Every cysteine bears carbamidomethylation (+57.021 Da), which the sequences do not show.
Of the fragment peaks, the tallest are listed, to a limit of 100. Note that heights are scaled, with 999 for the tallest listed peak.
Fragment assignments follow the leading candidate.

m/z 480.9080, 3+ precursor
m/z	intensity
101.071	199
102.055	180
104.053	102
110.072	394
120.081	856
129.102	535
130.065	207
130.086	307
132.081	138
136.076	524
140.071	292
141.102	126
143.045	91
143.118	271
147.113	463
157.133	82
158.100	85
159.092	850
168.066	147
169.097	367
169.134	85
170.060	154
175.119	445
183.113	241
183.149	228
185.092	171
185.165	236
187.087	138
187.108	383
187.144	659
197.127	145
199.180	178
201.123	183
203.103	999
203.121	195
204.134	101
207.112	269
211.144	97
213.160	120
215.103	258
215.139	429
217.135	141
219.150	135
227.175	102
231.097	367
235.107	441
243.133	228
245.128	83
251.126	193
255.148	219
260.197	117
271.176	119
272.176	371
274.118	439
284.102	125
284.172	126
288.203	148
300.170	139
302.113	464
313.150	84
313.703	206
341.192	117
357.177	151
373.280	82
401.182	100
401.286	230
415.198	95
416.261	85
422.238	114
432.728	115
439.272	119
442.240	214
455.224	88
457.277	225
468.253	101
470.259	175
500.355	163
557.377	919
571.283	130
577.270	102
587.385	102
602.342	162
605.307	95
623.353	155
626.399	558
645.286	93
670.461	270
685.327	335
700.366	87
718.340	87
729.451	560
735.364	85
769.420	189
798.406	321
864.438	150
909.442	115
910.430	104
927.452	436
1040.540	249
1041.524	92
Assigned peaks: 147.113 = y1, 284.172 = y2, 341.192 = y3, 442.240 = y4, 571.283 = y5, 685.327 = y6, 798.406 = y7, 927.452 = y8, 1040.540 = y9, 215.103 = b2, 401.182 = b3, 129.102 = y1-H2O, 130.086 = y1-NH3, 909.442 = y8-H2O, 910.430 = y8-NH3, 455.224 = y8-H2O++, 187.108 = a2, 357.177 = internal ELN, 415.198 = internal DWL, 470.259 = internal LELN, 102.055 = immonium E, 110.072 = immonium H, 159.092 = immonium W
Candidates, best first: {"VDWLELNETGHK": "confident"}
Mods: none | Molecular formula: C64H97N17O21 | Error: -1.6 ppm | Matched intensity: 26% | Bond coverage: 10 of 11 | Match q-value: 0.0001 | Protein's organism: Mus musculus | Observed mass: 1439.702 Da

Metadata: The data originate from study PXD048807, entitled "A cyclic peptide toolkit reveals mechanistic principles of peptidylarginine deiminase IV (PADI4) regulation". The sample under study is from Mus musculus. The sample: strain: E14 mouse embryonic stem cells; material: cell lysate; genotype: stable expression of human PADI4; extract: cyclic peptide pull-down. The sample was digested using trypsin. For these measurements the instrument was Q Exactive and fragmentation was done by HCD.